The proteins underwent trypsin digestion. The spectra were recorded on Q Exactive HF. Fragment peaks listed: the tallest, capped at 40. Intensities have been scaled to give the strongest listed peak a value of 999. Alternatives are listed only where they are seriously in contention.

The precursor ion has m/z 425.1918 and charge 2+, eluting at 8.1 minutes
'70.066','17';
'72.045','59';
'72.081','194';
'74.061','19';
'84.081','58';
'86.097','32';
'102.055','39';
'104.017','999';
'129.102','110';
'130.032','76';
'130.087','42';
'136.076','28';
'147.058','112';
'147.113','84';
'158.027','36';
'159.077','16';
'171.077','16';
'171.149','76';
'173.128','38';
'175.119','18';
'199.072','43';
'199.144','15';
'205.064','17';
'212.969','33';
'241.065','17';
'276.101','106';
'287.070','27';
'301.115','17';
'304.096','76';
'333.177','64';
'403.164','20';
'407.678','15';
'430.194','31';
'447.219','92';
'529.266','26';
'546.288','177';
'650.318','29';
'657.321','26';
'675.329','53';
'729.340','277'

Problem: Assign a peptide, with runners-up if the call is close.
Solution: {"C[+71.0371]EVNGEK": "very high, 99%"}

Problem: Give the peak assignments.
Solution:
imm V	72.081
imm K-NH3	84.081
imm E	102.055
y1-H2O	129.102
y1-NH3	130.087
a1	147.058
y1	147.113
a2	276.101
int(NGE)	301.115
b2	304.096
y3	333.177
b3	403.164
y4-NH3	430.194
y4	447.219
y5-NH3	529.266
y5	546.288
y6-H2O	657.321
y6	675.329

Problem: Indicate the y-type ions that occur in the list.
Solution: y1, y3, y4, y5 and y6.

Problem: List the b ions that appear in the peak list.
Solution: b2 and b3.

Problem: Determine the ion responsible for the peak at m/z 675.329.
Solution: Ion: y6. m/z: 675.329. Corresponds to the last 6 residues (EVNGEK), charge 1+.